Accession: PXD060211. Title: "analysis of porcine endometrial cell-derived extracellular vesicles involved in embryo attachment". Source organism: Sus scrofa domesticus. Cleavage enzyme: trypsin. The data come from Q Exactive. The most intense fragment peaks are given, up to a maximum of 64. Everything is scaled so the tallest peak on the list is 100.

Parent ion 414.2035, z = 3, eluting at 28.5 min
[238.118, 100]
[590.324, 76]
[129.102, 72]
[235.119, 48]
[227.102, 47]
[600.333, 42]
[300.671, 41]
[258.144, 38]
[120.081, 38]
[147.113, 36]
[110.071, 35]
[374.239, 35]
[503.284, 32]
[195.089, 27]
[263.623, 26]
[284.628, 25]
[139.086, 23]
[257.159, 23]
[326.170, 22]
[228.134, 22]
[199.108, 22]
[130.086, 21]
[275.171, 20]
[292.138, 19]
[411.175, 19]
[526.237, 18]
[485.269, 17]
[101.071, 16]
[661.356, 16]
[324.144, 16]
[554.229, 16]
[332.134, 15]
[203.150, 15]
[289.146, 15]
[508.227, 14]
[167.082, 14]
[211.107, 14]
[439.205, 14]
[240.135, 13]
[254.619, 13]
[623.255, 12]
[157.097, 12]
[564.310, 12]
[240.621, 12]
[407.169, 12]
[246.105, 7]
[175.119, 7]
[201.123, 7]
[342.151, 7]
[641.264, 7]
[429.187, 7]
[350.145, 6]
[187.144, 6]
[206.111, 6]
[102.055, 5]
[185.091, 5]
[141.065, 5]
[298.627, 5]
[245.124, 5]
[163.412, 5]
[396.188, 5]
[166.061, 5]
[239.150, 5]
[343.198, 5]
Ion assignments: 147.113 is y1 +K; 275.171 is y2 +Q; 374.239 is y3 +V; 503.284 is y4 +E; 600.333 is y5 +P; 300.671 is y5++; 350.145 is b3 +DPH; 407.169 is b4 +G; 554.229 is b5 +F; 641.264 is b6 +S; 129.102 is y1-H2O; 130.086 is y1-NH3; 257.159 is y2-H2O; 258.144 is y2-NH3; 485.269 is y4-H2O; 332.134 is b3-H2O; 623.255 is b6-H2O; 185.091 is a2; 526.237 is a5; 292.138 is PHG internal; 326.170 is PEV internal; 429.187 is HGFS internal; 439.205 is PHGF internal; 101.071 is Q immonium; 102.055 is E immonium; 110.071 is H immonium; 120.081 is F immonium
Top candidate: DPHGFSPEVQK (confidence 99%)
Modifications: none | Molecular formula: C55H81N15O18 | Precursor mass error: +0.2 ppm | Bond coverage: 8 of 10 | Protein: Retinol-binding protein 4 (RBP4, P27485) | Position in protein: 158-168 | Neutral mass: 1239.589 Da